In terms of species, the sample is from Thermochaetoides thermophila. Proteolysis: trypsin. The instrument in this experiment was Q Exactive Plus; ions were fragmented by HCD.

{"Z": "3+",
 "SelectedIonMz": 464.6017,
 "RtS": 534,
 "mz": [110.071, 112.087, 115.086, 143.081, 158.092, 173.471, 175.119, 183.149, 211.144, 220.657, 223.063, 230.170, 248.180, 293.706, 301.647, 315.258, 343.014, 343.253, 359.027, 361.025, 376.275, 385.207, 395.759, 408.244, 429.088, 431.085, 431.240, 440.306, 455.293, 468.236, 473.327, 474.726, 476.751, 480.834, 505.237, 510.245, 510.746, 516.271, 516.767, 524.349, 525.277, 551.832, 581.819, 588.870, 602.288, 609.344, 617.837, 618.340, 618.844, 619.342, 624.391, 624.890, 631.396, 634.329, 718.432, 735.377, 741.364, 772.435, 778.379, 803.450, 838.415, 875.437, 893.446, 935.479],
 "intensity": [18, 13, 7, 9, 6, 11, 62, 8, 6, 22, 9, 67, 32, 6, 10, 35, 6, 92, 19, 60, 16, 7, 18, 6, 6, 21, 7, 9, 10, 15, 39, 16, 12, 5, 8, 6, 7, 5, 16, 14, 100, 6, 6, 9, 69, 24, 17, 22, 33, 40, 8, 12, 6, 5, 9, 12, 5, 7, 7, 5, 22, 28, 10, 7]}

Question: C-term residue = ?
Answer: The residue is arginine (R).

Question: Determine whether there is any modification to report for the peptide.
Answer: Yes: a TMT 6/10/11-plex tag on the N-terminus.

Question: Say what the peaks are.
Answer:
175.12	y1
505.24	y4
602.29	y5
301.65	y5++
476.75	y8++
525.28	y9++
343.25	b1
440.31	b2
395.76	b5++
551.83	b8++
609.34	b9++
158.09	y1-NH3
741.36	y6-NH3
838.42	y7-NH3
468.24	y8-NH3++
516.27	y9-H2O++
516.77	y9-NH3++
315.26	a1
112.09	imm. R-NH3
230.17	whole tag

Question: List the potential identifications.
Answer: [TMT6plex]-IPPPRPSQDR (confidence 99%)

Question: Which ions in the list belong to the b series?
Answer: b1, b2, b5, b8 and b9.

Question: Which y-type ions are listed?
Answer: y1, y4, y5, y8 and y9.

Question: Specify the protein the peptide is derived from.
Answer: GTPase-activating protein for-like protein (CTHT_0033600, G0S5U0, Chaetomium thermophilum), residues 392 to 401.

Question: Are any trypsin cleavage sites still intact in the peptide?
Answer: It has none.